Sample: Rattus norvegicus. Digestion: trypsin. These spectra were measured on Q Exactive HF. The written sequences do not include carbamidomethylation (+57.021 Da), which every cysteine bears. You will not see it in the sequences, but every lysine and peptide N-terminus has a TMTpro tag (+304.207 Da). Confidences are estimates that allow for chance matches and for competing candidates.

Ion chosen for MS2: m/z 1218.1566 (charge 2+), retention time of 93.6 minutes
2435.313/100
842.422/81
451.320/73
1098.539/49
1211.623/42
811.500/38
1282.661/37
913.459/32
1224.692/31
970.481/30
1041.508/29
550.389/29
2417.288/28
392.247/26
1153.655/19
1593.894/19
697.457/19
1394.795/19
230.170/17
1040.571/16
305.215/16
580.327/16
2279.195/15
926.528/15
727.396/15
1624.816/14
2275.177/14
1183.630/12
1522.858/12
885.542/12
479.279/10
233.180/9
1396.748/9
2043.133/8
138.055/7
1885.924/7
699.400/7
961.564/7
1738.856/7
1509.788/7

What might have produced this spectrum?
SSTFDAGAGIALNDNFVK (0.99)

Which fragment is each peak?
| m/z | ion |
|---|---|
| 305.215 | intact tag |
| 392.247 | b1 |
| 451.320 | y1 |
| 479.279 | b2 |
| 550.389 | y2 |
| 580.327 | b3 |
| 697.457 | y3 |
| 699.400 | a4 |
| 727.396 | b4 |
| 811.500 | y4 |
| 842.422 | b5 |
| 913.459 | b6 |
| 926.528 | y5 |
| 970.481 | b7 |
| 1040.571 | y6 |
| 1041.508 | b8 |
| 1098.539 | b9 |
| 1153.655 | y7 |
| 1183.630 | a10 |
| 1211.623 | b10 |
| 1224.692 | y8 |
| 1282.661 | b11 |
| 1394.795 | y10 |
| 1509.788 | b13 |
| 1522.858 | y12 |
| 1593.894 | y13 |
| 1624.816 | b14 |
| 1738.856 | b15 |
| 1885.924 | b16 |
| 2435.313 | prec |

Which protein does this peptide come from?
Glyceraldehyde-3-phosphate dehydrogenase (Gapdh, P04797), residues 290 to 307; number of other genes with the same peptide: 9.